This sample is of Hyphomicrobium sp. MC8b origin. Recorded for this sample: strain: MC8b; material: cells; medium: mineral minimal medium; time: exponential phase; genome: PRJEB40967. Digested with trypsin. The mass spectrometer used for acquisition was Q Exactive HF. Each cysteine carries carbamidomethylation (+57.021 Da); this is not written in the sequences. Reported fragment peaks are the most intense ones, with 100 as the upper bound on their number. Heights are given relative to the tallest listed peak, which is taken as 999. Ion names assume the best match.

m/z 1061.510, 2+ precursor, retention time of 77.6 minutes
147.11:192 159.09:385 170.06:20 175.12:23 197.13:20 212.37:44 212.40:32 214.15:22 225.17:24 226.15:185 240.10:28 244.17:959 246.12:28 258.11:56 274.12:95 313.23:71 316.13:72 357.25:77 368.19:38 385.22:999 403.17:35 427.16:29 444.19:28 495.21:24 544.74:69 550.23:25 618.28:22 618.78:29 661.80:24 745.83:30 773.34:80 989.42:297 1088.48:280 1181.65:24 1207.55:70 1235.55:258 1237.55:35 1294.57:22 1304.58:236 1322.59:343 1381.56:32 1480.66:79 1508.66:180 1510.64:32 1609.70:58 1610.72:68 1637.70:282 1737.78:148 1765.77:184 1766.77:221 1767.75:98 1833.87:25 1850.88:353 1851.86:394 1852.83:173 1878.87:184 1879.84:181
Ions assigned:
147.11 → y1
244.17 → y2
357.25 → y3
1737.78 → y14
1852.83 → y15
385.22 → b3
773.34 → b6
989.42 → b8
495.21 → b8^2+
1088.48 → b9
544.74 → b9^2+
1235.55 → b10
618.28 → b10^2+
1322.59 → b11
661.80 → b11^2+
1508.66 → b12
1637.70 → b13
1765.77 → b14
226.15 → y2-H2O
368.19 → b3-NH3
1304.58 → b11-H2O
745.83 → b12-H2O^2+
1207.55 → a10
1480.66 → a12
240.10 → int. EQ-H2O
246.12 → int. SW-CO
258.11 → int. EQ
274.12 → int. SW
316.13 → int. WE
444.19 → int. WEQ
550.23 → int. FSWE
159.09 → imm(W)
618.78 → b10^2+ iso1
1766.77 → b14 iso1
Hits:
1) RIDPCMSEVFSWEQIPK, near certain
PTMs: only the fixed ones; Molecular formula: C94H144N24O28S2; Protein: Crotonyl-CoA carboxylase/reductase (SAMN04488557_0099, A0A1I7MTN1); Measured neutral mass: 2121.005 Da; Residues whose order the peaks leave open: R1-I2, P4-M6, S7-E8